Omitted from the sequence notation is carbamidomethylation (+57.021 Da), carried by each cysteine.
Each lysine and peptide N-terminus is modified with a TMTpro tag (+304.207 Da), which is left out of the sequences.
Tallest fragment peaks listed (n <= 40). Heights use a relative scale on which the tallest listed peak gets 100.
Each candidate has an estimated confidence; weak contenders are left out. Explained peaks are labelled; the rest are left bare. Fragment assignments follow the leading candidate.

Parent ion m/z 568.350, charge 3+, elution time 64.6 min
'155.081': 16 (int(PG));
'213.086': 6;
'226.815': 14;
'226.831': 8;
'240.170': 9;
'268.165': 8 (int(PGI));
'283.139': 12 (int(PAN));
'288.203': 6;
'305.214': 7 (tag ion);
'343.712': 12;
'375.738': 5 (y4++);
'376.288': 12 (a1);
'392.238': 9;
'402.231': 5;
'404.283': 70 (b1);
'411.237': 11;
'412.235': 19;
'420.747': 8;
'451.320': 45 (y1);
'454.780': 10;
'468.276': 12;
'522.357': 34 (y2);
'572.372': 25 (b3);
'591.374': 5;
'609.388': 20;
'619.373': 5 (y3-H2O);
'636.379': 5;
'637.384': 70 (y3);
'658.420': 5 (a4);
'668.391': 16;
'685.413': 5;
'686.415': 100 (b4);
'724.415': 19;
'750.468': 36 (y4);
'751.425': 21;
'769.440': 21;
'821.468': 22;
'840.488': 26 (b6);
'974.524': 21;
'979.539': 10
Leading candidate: VPANPGILN[Deamidated]AK (high)
Monoisotopic mass: 1702.0275 Da; Share of listed intensity explained: 62%; Bond coverage: 8 of 10; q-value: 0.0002; Protein match: Small ribosomal subunit protein bS1 (rpsA, Q6MP05); Residues: 22-32; Organism: Bdellovibrio bacteriovorus; Residues the ladder does not order: P2-A3, P5-G6

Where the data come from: Protein cleavage by trypsin. Instrument for these spectra: Orbitrap Fusion Lumos.